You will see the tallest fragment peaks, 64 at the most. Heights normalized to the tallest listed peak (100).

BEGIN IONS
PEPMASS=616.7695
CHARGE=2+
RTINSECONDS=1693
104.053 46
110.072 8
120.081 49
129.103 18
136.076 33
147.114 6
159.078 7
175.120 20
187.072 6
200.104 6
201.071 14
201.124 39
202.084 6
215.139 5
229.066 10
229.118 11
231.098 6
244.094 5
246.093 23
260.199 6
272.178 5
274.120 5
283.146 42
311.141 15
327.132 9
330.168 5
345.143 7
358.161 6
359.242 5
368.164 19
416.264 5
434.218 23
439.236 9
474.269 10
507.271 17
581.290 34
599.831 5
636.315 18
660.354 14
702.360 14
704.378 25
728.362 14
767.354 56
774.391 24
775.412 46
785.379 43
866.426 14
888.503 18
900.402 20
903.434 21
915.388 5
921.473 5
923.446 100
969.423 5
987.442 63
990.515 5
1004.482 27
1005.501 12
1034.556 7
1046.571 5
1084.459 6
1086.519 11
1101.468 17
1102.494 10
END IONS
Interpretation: MNSDGFFGAMR (99%)
Chemical formula: C52H77N15O16S2; Precursor mass error: +10.6 ppm; Bond coverage: 8 of 10; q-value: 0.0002; Protein match: RNA polymerase sigma factor (DEACI_0181, A0A8S0X6Y0); Protein's organism: Acididesulfobacillus acetoxydans; Observed mass: 1231.524 Da; Residues the ladder does not order: G8-M10
Peak annotations: M immonium (104.053), F immonium (120.081), y_1 (175.120), b_2-NH3 (229.066), b_2 (246.093), y_4 (434.218), y_5 (581.290), y_6 (728.362), y_7 (785.379), y_8 (900.402), y_9-H2O (969.423), y_9 (987.442), y_10-NH3 (1084.459), y_10 (1101.468)
Probably mixed in: FYGVMEGQFR/2 at m/z 617.29, with b_2 (311.141), b_3 (368.164), y_4 (507.271), y_5 (636.315), y_6 (767.354), y_7 (866.426), y_8 (923.446)

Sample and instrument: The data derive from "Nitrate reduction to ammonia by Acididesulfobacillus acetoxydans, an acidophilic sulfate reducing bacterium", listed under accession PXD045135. The sample was taken from Acididesulfobacillus acetoxydans. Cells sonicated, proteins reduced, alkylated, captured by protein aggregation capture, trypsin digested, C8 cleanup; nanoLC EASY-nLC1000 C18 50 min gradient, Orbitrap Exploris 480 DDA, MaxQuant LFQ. Sample details: strain: DSM 29876; material: cells; medium: anoxic basal medium with glycerol and yeast extract; time: mid-exponential phase; treatment: nitrate as electron acceptor (20 mM nitrate). The digest was prepared with trypsin. These are HCD spectra acquired on Orbitrap Exploris 480.